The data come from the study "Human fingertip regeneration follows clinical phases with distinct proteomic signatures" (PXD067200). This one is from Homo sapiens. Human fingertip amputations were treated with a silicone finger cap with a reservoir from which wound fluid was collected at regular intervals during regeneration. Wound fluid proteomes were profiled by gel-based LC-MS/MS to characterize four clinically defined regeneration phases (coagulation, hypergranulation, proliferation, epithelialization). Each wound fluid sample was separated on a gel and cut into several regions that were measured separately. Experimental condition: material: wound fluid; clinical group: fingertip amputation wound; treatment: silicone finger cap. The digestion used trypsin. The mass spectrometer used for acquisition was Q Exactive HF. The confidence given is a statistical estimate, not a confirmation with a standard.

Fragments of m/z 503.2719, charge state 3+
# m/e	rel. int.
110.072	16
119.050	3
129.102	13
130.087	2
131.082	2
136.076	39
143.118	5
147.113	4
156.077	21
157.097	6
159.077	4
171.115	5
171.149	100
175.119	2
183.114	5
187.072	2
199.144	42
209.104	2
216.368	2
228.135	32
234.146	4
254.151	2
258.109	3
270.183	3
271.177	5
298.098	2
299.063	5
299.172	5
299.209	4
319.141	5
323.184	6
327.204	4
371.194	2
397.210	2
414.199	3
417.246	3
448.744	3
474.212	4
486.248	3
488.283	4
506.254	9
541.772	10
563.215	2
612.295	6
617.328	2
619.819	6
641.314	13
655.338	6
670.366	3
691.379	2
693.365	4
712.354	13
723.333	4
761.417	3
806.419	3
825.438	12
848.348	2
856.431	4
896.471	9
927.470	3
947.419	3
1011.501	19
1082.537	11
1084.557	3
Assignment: VVAGVANALAHK(cm)YH
Estimated probability: 70%
Precursor neutral mass: 1506.794 Da
Interpreted peaks: 110.072 -> Imm-H; 129.102 -> GV-CO internal; 136.076 -> Imm-Y; 143.118 -> VA-CO internal; 156.077 -> y1+; 157.097 -> GV internal; 171.115 -> VA internal; 171.149 -> a2+; 199.144 -> b2+; 209.104 -> AH internal; 228.135 -> VAG internal; 270.183 -> b3+; 299.172 -> NAL internal; 299.209 -> a4+; 319.141 -> y2+; 327.204 -> b4+; 506.254 -> y8++; 541.772 -> y9++; 619.819 -> y11++; 655.338 -> y12++; 1011.501 -> y8+; 1082.537 -> y9+